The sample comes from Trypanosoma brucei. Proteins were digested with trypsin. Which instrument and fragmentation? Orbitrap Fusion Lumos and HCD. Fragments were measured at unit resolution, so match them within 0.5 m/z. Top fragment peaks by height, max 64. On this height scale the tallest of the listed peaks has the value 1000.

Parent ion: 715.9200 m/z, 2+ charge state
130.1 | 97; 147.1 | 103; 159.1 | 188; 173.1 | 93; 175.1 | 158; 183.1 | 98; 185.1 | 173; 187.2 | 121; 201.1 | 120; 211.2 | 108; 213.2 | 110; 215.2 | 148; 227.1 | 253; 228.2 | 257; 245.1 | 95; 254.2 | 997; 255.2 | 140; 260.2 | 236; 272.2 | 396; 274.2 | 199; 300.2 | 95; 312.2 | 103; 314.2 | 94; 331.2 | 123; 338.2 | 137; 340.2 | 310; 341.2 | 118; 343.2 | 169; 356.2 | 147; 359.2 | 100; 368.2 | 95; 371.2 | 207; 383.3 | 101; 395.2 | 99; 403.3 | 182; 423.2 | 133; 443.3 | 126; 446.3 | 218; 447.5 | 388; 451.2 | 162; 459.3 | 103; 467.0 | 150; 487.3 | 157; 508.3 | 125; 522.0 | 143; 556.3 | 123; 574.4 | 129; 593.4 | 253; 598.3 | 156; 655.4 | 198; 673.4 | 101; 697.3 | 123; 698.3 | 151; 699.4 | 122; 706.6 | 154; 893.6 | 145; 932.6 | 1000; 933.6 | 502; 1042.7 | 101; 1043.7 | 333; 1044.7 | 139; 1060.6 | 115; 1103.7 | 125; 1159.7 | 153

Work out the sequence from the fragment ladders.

The 2+ precursor at m/z 715.9200 corresponds to a neutral mass of 1429.825 Da.

y series, reading in from the C-terminus, initial value water plus a proton (19.018):
y1 147.1: +128.1 = K/Q
y2 260.2: +113.1 = L/I
y3 359.2: +99.0 = V
y4 446.3: +87.1 = S
y5 593.4: +147.1 = F
y6 706.6: +113.2 = L/I
y8 932.6: +226.0 = a gap that could be E + P, or L/I + L/I
y9 1060.6: +128.0 = K/Q
y10 1159.7: +99.1 = V
Final y -> MH+: 271.1 = a gap that could be D + R

From a start of one proton (1.007), the b ions read from the N-terminal end:
b2 159.1: +158.1 = a gap that could be A + S, or G + T
b3 272.2: +113.1 = L/I
b4 371.2: +99.0 = V

So far the sequence reads [158.1 Da]LV(K/Q)[226.0 Da]LFSVL(K/Q), with masses in place of the unread parts. Each L may be isoleucine.

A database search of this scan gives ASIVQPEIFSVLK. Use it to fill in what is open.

AS weighs 158.069, for the gap of 158.1.
PE weighs 226.095, for the gap of 226.0.
Whole peptide: calculated 1429.818 Da, measured 1429.825.

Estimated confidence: confident
Fragment ions: y1-NH3 (130.1), y1 (147.1), b2 (159.1), b3-H2O (254.2), y2 (260.2), b3 (272.2), a4 (343.2), y3 (359.2), b4 (371.2), y4 (446.3), y8^2 (467.0), y5 (593.4), y6 (706.6), y8 (932.6), y8 13C (933.6), y9-H2O (1042.7), y9-NH3 (1043.7), y9-NH3 13C (1044.7), y9 (1060.6), y10 (1159.7)